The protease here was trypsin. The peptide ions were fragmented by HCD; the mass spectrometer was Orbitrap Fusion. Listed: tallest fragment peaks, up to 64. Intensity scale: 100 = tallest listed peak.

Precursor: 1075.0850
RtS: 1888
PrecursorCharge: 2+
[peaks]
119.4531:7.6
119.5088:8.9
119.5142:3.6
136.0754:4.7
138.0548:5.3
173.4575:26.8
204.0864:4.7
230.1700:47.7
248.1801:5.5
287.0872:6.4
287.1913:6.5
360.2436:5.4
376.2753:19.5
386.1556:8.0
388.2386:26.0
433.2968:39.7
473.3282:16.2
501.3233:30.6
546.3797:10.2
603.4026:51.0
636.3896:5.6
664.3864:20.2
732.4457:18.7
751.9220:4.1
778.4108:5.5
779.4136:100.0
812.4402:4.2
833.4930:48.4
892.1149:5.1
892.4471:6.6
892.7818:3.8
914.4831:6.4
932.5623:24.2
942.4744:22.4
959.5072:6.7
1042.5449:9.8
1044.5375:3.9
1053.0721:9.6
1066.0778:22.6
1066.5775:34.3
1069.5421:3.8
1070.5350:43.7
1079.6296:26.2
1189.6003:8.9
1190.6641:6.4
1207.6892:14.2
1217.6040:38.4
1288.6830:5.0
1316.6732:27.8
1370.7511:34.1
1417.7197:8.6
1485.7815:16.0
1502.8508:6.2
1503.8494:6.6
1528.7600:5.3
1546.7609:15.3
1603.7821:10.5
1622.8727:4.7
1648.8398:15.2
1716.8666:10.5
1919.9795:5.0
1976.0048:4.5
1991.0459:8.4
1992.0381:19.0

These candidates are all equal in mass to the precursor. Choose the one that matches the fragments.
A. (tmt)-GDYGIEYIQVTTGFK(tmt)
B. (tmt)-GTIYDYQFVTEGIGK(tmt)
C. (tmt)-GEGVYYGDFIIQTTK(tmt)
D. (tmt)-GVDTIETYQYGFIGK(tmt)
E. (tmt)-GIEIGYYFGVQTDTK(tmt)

The answer is (tmt)-GTIYDYQFVTEGIGK(tmt), option B. Matched b and y ions per candidate: 2 for A, 25 for B, 2 for C, 6 for D and 2 for E.

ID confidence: confident
Peak annotations:
imm. Y	136.08
whole tag	230.17
b1	287.19
a2	360.24
y1	376.28
b2	388.24
y2	433.30
a3	473.33
b3	501.32
y3	546.38
y4	603.40
a4	636.39
b4	664.39
y5	732.45
b5	779.41
y6	833.49
a6	914.48
y7	932.56
b6	942.47
a7	1042.54
precursor-18^2	1066.08
precursor-17^2	1066.58
b7	1070.54
y8	1079.63
y9-17	1190.66
y9	1207.69
b8	1217.60
a9	1288.68
b9	1316.67
y10	1370.75
b10	1417.72
y11	1485.78
b11-18	1528.76
b11	1546.76
b12	1603.78
y12	1648.84
b13	1716.87